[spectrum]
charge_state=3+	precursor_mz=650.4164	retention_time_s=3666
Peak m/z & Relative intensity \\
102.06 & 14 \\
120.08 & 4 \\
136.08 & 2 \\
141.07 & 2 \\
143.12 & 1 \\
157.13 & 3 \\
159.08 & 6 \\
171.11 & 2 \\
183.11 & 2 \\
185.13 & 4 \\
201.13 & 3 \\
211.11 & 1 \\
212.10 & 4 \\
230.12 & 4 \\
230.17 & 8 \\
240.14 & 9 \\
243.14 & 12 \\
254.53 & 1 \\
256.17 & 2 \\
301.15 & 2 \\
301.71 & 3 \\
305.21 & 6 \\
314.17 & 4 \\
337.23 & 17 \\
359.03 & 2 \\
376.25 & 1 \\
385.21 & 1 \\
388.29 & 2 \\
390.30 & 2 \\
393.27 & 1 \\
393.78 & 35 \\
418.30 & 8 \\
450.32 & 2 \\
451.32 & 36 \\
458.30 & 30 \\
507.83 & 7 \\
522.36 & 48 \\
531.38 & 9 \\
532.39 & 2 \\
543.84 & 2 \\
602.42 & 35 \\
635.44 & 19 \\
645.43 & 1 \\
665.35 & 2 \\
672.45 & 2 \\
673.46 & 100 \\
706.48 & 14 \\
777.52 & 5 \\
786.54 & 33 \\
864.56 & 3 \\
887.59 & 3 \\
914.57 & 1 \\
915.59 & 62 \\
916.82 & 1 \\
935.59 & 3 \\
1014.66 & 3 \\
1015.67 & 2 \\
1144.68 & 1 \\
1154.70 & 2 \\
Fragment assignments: 102.06 [imm. E], 141.07 [internal AS-H2O], 143.12 [internal VA-CO], 157.13 [internal LA-CO], 159.08 [internal AS], 171.11 [internal VA], 185.13 [internal LA], 212.10 [internal ASA-H2O], 230.12 [internal ASA], 243.14 [internal LE], 256.17 [internal LAA], 301.15 [internal ASAA], 305.21 [intact tag], 314.17 [internal ALE], 385.21 [internal AALE], 390.30 [a1], 418.30 [b1], 451.32 [y1], 522.36 [y2], 531.38 [b2], 602.42 [b3], 635.44 [y3], 673.46 [b4], 706.48 [y4], 777.52 [y5], 786.54 [b5], 887.59 [a6], 915.59 [b6], 935.59 [y7], 1014.66 [b7]
Peptide: [TMTpro]-LLAALEVASAALAK[TMTpro]
P(correct): 0.99
Mods: a TMTpro tag on the N-terminus and a TMTpro tag on K14; Elemental formula: C77[13C]14H159N17[15N]4O24; Theoretical neutral mass: 1948.2218 Da; Matched intensity: 74%; Cleavages seen: 12 of 13; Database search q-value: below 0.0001; Taxon: Mus musculus; Measured neutral mass: 1948.227 Da

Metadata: The material is from Mus musculus. Sample details: material: medial prefrontal cortex. Protease used: trypsin. Analysis was carried out on Orbitrap Fusion Lumos.